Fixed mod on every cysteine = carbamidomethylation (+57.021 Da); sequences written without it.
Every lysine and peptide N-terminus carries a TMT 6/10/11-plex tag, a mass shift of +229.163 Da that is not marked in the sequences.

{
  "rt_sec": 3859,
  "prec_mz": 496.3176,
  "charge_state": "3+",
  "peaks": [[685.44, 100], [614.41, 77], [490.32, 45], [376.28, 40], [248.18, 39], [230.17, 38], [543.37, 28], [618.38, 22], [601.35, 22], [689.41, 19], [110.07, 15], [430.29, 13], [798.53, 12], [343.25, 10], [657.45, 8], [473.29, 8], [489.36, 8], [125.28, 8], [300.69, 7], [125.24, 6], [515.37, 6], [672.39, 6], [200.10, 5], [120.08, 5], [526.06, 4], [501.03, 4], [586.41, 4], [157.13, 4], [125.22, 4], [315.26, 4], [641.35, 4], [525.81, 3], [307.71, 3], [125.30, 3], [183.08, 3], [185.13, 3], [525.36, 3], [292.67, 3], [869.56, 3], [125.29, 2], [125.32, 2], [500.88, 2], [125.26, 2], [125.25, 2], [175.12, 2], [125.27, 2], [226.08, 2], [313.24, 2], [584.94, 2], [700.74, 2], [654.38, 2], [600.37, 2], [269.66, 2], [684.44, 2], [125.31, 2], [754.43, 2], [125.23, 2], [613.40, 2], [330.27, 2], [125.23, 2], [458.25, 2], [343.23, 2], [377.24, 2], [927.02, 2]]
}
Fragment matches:
| m/z | ion |
|---|---|
| 376.28 | y(1) |
| 490.32 | y(2) |
| 618.38 | y(3) |
| 689.41 | y(4) |
| 343.25 | b(1) |
| 430.29 | b(2) |
| 543.37 | b(3) |
| 614.41 | b(4) |
| 685.44 | b(5) |
| 798.53 | b(6) |
| 869.56 | b(7) |
| 473.29 | y(2)-NH3 |
| 600.37 | y(3)-H2O |
| 601.35 | y(3)-NH3 |
| 672.39 | y(4)-NH3 |
| 525.36 | b(3)-H2O |
| 315.26 | a(1) |
| 515.37 | a(3) |
| 586.41 | a(4) |
| 657.45 | a(5) |
| 157.13 | int IA-CO |
| 185.13 | int IA |
| 200.10 | int AQ |
| 230.17 | whole tag |
Peptide call: LSIAAIAQNK (high)
Formula: C61[13C]8H121N15[15N]2O18; Monoisotopic mass: 1485.9285 Da; Share of listed intensity explained: 74%; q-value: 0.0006

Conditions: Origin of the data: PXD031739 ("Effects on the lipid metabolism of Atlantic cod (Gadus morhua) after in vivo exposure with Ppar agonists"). Biological source: Gadus morhua. The proteins had been digested by trypsin. For these measurements the instrument was Q Exactive and fragmentation was done by HCD.